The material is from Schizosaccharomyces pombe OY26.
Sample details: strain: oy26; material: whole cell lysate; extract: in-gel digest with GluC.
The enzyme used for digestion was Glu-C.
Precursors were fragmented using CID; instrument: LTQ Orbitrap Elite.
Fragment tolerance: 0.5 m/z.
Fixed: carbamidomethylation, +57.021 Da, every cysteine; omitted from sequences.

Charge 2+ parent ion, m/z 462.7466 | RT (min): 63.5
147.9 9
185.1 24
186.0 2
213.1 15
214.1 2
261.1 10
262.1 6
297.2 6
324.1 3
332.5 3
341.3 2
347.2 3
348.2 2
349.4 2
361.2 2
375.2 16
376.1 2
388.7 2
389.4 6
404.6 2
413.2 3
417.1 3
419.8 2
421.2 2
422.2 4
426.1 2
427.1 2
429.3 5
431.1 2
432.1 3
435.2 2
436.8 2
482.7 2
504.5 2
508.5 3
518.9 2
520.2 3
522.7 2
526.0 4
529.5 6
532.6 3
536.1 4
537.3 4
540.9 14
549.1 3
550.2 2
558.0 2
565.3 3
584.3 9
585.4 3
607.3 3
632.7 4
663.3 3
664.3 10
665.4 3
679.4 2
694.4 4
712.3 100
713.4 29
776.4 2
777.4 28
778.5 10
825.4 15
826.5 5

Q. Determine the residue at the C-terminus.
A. Residue: glutamate (E).

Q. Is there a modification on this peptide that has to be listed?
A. No, there is none to report.

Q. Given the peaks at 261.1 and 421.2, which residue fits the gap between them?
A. A gap of 160.1 fits cysteine (C) with carbamidomethylation, residue mass 160.0.

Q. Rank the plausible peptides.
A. VLKYCLE 99%

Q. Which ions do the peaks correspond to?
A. 712.3 [y5]; 713.4 [y5 iso1]; 777.4 [b6]; 185.1 [a2]; 825.4 [y6]; 213.1 [b2]; 664.3 [b5]; 261.1 [y2]; 778.5 [b6 iso1]; 584.3 [y4]; 147.9 [y1]; 826.5 [y6 iso1]; 694.4 [y5-H2O]; 324.1 [b3-NH3]; 413.2 [y6++]; 665.4 [b5 iso1]; 585.4 [y4 iso1]; 421.2 [y3]; 341.3 [b3]